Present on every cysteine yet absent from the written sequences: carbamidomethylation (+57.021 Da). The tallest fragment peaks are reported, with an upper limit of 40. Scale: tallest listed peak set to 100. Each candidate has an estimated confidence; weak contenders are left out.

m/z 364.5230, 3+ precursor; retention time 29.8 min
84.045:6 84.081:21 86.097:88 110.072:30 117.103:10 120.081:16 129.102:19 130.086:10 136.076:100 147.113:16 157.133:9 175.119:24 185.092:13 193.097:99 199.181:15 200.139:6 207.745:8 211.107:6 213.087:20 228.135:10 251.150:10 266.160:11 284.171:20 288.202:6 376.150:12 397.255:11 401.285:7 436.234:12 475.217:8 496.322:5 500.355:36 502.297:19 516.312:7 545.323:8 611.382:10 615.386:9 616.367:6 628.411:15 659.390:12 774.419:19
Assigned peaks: 147.11 [y1 +K] | 284.17 [y2 +H] | 397.26 [y3 +L] | 496.32 [y4 +V] | 659.39 [y5 +Y] | 774.42 [y6 +D] | 436.23 [y7^2+ +P] | 129.10 [y1-H2O] | 130.09 [y1-NH3] | 266.16 [y2-H2O] | 193.10 [a2] | 185.09 [internal PD-CO] | 213.09 [internal PD] | 251.15 [internal LH] | 376.15 [internal YPD] | 475.22 [internal PDYV] | 84.08 [immonium K-NH3] | 86.10 [immonium L/I] | 110.07 [immonium H] | 136.08 [immonium Y]
ID: GYPDYVLHK, probability 0.99
Mods: none
Chemical formula: C52H74N12O14
Cleavages seen: 7 of 8
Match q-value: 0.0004
Precursor neutral mass: 1090.547 Da
Stretches of unproven order: G1-Y2

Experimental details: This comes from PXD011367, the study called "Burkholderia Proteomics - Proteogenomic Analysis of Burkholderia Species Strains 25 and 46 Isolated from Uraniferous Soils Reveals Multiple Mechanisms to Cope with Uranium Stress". Derived from Burkholderia sp. H5.7(2011). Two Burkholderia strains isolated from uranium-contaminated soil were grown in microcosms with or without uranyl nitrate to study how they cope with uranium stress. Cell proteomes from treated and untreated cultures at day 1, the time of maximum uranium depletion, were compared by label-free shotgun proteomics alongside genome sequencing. Sample details: strain: SRS-46; genome: SAMN08567954; material: cells; treatment: uranyl nitrate; dose: 1000 µM uranium; time: 1 day; medium: 4 M medium with 0.04% yeast extract. Proteins were proteolysed with trypsin. MS/MS acquired on Q Exactive.